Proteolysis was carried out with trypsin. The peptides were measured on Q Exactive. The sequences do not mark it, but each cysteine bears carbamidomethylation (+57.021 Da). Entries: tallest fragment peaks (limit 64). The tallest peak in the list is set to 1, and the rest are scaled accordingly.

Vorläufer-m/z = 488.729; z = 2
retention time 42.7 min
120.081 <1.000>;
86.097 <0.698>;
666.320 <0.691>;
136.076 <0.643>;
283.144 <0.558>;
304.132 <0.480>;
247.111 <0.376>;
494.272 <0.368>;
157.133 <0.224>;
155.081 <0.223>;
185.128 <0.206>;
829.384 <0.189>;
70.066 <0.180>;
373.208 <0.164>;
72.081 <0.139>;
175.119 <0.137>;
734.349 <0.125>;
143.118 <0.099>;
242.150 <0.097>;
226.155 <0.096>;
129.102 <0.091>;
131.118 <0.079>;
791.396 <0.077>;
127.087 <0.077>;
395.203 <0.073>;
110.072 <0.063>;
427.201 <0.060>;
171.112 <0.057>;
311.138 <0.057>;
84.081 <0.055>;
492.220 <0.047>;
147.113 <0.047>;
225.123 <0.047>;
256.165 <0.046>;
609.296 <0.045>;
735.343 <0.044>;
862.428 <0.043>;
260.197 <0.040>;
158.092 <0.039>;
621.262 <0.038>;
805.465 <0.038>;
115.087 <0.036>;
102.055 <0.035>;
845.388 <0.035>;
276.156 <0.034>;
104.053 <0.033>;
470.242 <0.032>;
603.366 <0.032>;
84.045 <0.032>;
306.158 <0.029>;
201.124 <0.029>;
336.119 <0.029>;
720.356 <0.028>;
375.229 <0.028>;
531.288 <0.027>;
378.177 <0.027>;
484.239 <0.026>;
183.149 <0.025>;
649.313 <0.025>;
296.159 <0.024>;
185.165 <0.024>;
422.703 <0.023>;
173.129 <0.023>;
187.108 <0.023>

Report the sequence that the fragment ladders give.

The precursor sits at m/z 488.729 with charge 2+, so the neutral mass is 975.443 Da.

The y-ion series, read from the C-terminus, with a start of 19.018 (water plus a proton):
y1 175.119: +156.101 = R
y3 395.203: +220.084 = a gap, perhaps G + Y
y4 494.272: +99.069 = V
y5 609.296: +115.024 = D
y6 666.320: +57.024 = G
y7 829.384: +163.064 = Y
Interval from the last y ion to the full peptide (MH+): 147.07 = F

Sequence with mass gaps: FYGDV<220.084>R.

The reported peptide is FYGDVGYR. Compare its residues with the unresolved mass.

220.084 Da is GY, whose residues add up to 220.085.
Total: 975.445 Da calculated, 975.443 Da from the precursor.

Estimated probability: 0.99
Peak labels: 175.119 = y1, 395.203 = y3, 494.272 = y4, 609.296 = y5, 666.320 = y6, 829.384 = y7, 311.138 = b2, 158.092 = y1-NH3, 378.177 = y3-NH3, 621.262 = b6-H2O, 283.144 = a2, 336.119 = internal YGD, 72.081 = V immonium, 120.081 = F immonium, 136.076 = Y immonium